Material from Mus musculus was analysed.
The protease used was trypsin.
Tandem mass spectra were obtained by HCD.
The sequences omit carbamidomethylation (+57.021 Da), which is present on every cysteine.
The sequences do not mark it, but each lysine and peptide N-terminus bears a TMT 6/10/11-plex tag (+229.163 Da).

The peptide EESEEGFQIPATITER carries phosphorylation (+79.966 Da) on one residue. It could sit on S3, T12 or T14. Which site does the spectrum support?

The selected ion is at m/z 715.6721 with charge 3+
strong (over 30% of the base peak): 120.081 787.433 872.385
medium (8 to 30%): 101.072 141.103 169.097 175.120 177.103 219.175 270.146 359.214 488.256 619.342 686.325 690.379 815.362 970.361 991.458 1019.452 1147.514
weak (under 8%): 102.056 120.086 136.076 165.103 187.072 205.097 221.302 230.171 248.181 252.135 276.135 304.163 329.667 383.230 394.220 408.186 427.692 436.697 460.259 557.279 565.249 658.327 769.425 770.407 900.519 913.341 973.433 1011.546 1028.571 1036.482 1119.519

It is on S3, making the peptide EES[+79.9663]EEGFQIPATITER. Judged by y_6 at 690.379, y_7 at 787.433 and b_6 at 970.361, the fit is to S3 and not to T12. What is seen for y_6 at 690.379, y_7 at 787.433 and b_6 at 970.361 fits S3 and does not fit T14.

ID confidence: very strong, 99%
Labelled peaks: 175.120: y_1 +R, 304.163: y_2 +E, 619.342: y_5 +TIT, 690.379: y_6 +A, 787.433: y_7 +P, 394.220: y_7^2, 900.519: y_8 +I, 1028.571: y_9 +Q, 359.214: b_1 +E, 488.256: b_2 +E, 913.341: b_5 +S[+79.9663]EE, 970.361: b_6 +G, 769.425: y_7-H2O, 770.407: y_7-NH3, 1011.546: y_9-NH3, 557.279: b_3-H3PO4, 686.325: b_4-H3PO4, 815.362: b_5-H3PO4, 872.385: b_6-H3PO4, 1019.452: b_7-H3PO4, 1147.514: b_8-H3PO4, 460.259: a_2, 141.103: int. PA-CO, 169.097: int. PA, 177.103: int. GF-CO, 187.072: int. EG, 205.097: int. GF, 252.135: int. PAT-H2O, 270.146: int. PAT, 276.135: int. FQ, 383.230: int. IPAT, 101.072: immonium Q, 102.056: immonium E, 120.081: immonium F, 230.171: intact tag